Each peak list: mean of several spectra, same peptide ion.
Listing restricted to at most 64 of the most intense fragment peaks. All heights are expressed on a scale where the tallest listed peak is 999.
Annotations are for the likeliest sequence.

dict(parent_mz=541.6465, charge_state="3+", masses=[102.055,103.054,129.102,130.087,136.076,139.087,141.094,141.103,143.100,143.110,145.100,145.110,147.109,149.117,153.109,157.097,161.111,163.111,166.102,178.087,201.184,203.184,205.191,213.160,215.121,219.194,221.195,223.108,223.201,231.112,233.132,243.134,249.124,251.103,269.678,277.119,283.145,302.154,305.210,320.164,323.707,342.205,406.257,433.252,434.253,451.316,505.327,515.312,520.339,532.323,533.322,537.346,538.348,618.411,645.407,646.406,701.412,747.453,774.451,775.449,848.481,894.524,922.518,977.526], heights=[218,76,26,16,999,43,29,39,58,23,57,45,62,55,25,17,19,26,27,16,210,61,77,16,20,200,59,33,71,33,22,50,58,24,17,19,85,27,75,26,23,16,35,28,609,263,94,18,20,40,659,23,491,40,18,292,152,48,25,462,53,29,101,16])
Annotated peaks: [(451.316, "y1"), (538.348, "y2"), (269.678, "y2²⁺"), (701.412, "y3"), (848.481, "y4"), (977.526, "y5"), (434.253, "b1"), (533.322, "b2"), (646.406, "b3"), (775.449, "b4"), (922.518, "b5"), (520.339, "y2-H2O"), (342.205, "y3-H2O²⁺"), (515.312, "b2-H2O"), (406.257, "a1"), (505.327, "a2"), (618.411, "a3"), (747.453, "a4"), (894.524, "a5"), (213.160, "internal VI"), (223.108, "internal YS-CO"), (243.134, "internal IE"), (249.124, "internal EF-CO"), (251.103, "internal YS"), (277.119, "internal EF"), (102.055, "E immonium"), (136.076, "Y immonium"), (305.210, "tag ion")]
Best candidate: [iTRAQ8plex]-EVIEFYSK[iTRAQ8plex] - 99%
Mods: an iTRAQ 8-plex tag on the N-terminus and an iTRAQ 8-plex tag on K8
Monoisotopic mass: 1621.9177 Da
Explained intensity: 74%
Cleavages seen: 7 of 7
From protein: Trigger factor (tig, P0A850)
Organism: Escherichia coli

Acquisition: The sample analysed here came from Escherichia coli. Ions fragmented via HCD.